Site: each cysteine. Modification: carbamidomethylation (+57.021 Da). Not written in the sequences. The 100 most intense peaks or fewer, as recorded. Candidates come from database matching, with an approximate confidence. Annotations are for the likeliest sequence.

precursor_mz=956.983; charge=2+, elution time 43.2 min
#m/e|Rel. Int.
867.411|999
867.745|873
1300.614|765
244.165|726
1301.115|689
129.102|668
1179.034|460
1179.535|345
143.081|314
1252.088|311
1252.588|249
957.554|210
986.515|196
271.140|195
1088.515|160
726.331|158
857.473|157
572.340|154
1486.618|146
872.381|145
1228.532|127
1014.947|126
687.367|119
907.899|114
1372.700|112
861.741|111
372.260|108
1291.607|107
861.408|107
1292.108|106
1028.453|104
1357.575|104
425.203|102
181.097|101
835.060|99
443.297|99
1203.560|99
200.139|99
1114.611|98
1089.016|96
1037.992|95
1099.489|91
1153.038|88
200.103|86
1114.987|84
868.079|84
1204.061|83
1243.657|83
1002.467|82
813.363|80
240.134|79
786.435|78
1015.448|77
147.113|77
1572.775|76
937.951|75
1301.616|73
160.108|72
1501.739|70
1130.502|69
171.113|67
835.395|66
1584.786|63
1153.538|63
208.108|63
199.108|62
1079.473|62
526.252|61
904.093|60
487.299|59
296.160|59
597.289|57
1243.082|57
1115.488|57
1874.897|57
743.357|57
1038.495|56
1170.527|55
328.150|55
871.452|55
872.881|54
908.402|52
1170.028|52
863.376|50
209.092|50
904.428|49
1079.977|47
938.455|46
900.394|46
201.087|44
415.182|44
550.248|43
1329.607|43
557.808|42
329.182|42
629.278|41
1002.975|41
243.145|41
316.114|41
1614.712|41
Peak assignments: 487.30: y4; 1372.70: y13; 1584.79: y15 +PD; 329.18: b3 +QVT; 861.41: b17-NH3++; 200.14: a2
Best candidate: QVTPDGESDEVGVIPSKR
Conf.: 60%
Neutral mass: 1911.951 Da
Likely co-fragmented peptide: AAQPPTETAESSQAEEEKEAVDEAKPK [z=3] - 143.08: b2; 147.11: y1; 244.17: y2; 271.14: b3; 372.26: y3; 443.30: y4; 572.34: y5; 687.37: y6; 786.44: y7; 857.47: y8; 986.52: y9; 1114.61: y10; 1170.53: b12; 1243.66: y11; 1501.74: y13; 1572.78: y14; 1874.90: y17

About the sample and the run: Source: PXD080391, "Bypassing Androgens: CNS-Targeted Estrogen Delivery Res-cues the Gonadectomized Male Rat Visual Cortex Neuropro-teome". The specimen is from Rattus norvegicus. Sample details: strain: Brown Norway; material: visual cortex; treatment: orchiectomy. For digestion, trypsin was used. Instrument = Orbitrap Exploris 480.